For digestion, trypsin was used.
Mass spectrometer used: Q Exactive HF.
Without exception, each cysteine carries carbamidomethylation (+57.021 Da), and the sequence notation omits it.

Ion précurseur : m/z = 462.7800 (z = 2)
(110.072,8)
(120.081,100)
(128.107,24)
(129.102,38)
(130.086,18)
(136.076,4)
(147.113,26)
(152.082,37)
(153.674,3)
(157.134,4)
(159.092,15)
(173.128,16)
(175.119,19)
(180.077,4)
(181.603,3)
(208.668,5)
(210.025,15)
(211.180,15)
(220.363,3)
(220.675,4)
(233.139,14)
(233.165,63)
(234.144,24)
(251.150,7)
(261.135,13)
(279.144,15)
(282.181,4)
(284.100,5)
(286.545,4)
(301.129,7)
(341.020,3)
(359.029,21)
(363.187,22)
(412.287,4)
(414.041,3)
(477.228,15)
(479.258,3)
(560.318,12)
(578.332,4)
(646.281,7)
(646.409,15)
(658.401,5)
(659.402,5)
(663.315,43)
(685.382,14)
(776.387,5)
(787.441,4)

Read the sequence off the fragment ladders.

The neutral mass of the precursor (m/z 462.7800, 2+) is 923.545 Da.

y fragments, read from the C-terminus, starting with one water and one proton (19.018):
y1 147.113: +128.095 = K
y2 234.144: +87.031 = S
y ion 646.409: +412.265 = an unresolved gap
End of the y ladder to MH+: 278.14 = an unresolved gap

b-ion ladder, read starting at the N-terminus, from a single proton (1.007):
b1 180.077: +179.070 = H with the terminal +42.01
b2 279.144: +99.067 = V
b4 479.258: +200.114 = tentatively L/I + S, or T + V, order unknown
b5 578.332: +99.074 = V
Step from the last b ion to MH+ less water: 328.21 = an unresolved gap

b 578.332 plus y 234.144 differs from the neutral mass plus two protons by 113.08 = L/I

Sequence with mass gaps: (ac)-HV<gap 200.114>VLSK. L stands for leucine or isoleucine, which have the same mass.

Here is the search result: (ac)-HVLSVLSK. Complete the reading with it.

200.114 Da is LS, whose residues add up to 200.116.
Its calculated mass is 923.544 Da, and the precursor gives 923.545.

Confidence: 90%
Assignments: y1 147.113; y2 234.144; y6 646.409; b1 180.077; b2 279.144; b4 479.258; b5 578.332; y1-18 129.102; y1-17 130.086; b2-18 261.135; b5-18 560.318; a1 152.082; a2 251.150; immonium H 110.072